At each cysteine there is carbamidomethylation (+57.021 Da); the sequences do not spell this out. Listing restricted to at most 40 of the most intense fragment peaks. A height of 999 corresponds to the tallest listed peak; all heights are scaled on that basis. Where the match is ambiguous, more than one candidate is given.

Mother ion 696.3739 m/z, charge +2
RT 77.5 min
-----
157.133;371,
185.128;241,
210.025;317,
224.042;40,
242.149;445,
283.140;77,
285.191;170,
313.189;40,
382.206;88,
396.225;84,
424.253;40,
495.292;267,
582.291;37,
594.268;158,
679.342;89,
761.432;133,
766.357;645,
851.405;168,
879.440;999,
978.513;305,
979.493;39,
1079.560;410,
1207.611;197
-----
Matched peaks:
594.268: y6
766.357: y8 +AT
879.440: y9 +I
978.513: y10 +V
1079.560: y11 +T
1207.611: y13 +GA
185.128: b2 +LA
242.149: b3 +G
313.189: b4 +A
396.225: b5-H2O
495.292: b6-H2O
157.133: a2
285.191: a4
ID: LAGATVIATSSSDAK
Probability: 99%
Molecular formula: C58H102N16O23; Calculated mass: 1390.7304 Da; Precursor mass error: +2.1 ppm; Matched intensity: 81%; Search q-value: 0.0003; Organism: Pseudomonas putida; Order taken from the database: L1-A2, A8-T9, S10-K15

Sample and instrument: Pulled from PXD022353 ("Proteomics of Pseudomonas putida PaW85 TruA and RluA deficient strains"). The sample is from Pseudomonas putida KT2440. Sample conditions: strain: PaW85 (KT2440 isogenic); material: whole cells; genotype: truA deletion; medium: M9 glucose + casamino acids; time: mid-log phase. The peptides result from digestion with trypsin. The peptides were measured on LTQ Orbitrap XL.